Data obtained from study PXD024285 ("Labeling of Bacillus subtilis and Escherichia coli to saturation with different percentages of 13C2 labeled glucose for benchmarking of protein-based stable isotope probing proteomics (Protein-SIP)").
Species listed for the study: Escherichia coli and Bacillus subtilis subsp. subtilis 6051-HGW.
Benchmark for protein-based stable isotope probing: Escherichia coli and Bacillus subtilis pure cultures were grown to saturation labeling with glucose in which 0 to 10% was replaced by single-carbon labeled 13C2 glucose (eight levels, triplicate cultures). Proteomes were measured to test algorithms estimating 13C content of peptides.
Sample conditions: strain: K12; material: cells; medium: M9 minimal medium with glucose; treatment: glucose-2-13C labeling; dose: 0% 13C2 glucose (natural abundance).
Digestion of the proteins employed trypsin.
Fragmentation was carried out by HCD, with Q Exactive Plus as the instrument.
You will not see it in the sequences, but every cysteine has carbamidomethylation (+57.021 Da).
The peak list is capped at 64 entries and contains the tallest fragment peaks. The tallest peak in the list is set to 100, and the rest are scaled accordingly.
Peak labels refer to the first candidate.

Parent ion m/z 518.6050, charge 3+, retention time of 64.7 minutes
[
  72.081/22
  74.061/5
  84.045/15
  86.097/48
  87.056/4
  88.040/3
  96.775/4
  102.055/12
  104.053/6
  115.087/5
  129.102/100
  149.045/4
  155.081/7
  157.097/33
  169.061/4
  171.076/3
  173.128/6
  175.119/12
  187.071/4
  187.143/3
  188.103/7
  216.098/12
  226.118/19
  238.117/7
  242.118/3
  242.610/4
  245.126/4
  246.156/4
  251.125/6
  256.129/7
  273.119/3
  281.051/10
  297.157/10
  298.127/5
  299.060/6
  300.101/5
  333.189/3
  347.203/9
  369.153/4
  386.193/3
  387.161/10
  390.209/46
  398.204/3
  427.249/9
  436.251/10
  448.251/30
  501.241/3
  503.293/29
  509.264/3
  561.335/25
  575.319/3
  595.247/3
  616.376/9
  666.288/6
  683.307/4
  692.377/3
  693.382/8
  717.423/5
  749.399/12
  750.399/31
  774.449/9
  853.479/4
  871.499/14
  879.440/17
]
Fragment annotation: y1 +R (175.12); y3 +AS (333.19); y4 +G (390.21); y5 +I (503.29); y6 +L (616.38); y7 +T (717.42); y8 +G (774.45); y9 +P (871.50); y9++ (436.25); b2 +NT (216.10); b3 +G (273.12); b4 +N (387.16); b7 +PQA (683.31); y9-H2O++ (427.25); y12-H2O++ (575.32); b4-H2O (369.15); b6-NH3 (595.25); b7-NH3 (666.29); a1 (87.06); a2 (188.10); a3 (245.13); internal APG (226.12); internal PGT-H2O (238.12); internal PGT (256.13); internal PQA (297.16); immonium T (74.06); immonium Q-NH3 (84.05); immonium L/I (86.10)
Call: NTGNPQAPGTLIGASR
How sure: 99%
Calculated mass: 1552.7958 Da; Explained intensity: 44%; Bonds covered: 11 of 15; Source protein: Bifunctional aspartokinase/homoserine dehydrogenase 1 (thrA, P00561); Residues: 284-299